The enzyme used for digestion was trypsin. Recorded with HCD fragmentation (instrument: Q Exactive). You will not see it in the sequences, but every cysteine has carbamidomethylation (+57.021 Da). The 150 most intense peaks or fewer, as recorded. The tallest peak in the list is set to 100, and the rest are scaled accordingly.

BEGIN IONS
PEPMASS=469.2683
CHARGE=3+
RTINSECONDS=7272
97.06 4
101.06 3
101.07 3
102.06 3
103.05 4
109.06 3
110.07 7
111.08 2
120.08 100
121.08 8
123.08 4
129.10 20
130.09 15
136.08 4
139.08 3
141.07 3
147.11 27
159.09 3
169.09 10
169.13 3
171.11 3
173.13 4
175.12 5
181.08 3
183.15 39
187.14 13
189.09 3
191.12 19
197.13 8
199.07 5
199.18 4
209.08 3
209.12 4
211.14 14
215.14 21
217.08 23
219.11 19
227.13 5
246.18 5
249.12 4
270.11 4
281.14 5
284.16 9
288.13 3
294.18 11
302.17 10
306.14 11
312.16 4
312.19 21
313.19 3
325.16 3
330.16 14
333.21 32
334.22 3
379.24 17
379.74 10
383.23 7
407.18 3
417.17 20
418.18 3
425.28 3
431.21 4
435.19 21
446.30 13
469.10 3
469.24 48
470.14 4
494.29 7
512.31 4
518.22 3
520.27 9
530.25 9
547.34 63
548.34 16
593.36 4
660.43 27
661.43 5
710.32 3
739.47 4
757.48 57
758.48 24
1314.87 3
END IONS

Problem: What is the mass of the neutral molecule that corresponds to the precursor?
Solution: 1404.783 Da [(m/z − 1.00728) × 3].

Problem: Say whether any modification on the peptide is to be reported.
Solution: No modification to report.

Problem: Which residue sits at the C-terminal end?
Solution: Residue: lysine (K).

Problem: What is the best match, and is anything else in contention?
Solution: FASEITPITISVK (99%)

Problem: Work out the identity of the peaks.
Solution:
102.06 immonium E
120.08 immonium F
121.08 immonium F 13C
129.10 y1-H2O
130.09 y1-NH3
147.11 y1
183.15 PI-CO internal
189.09 SE-CO internal
191.12 a2
199.07 SE-H2O internal
211.14 PI internal
215.14 y4-NH3²⁺
217.08 SE internal
219.11 b2
246.18 y2
284.16 TIS-H2O internal
288.13 b3-H2O
294.18 ITP-H2O internal
302.17 TIS internal
306.14 b3
312.16 SEI-H2O internal
312.19 ITP internal
313.19 ITP internal 13C
330.16 SEI internal
333.21 y3
334.22 y3 13C
379.24 y7²⁺
379.74 y7²⁺ 13C
417.17 b4-H2O
418.18 b4-H2O 13C
431.21 SEIT internal
435.19 b4
446.30 y4
512.31 PITIS internal
530.25 b5-H2O
547.34 y5
548.34 y5 13C
660.43 y6
661.43 y6 13C
739.47 y7-H2O
757.48 y7
758.48 y7 13C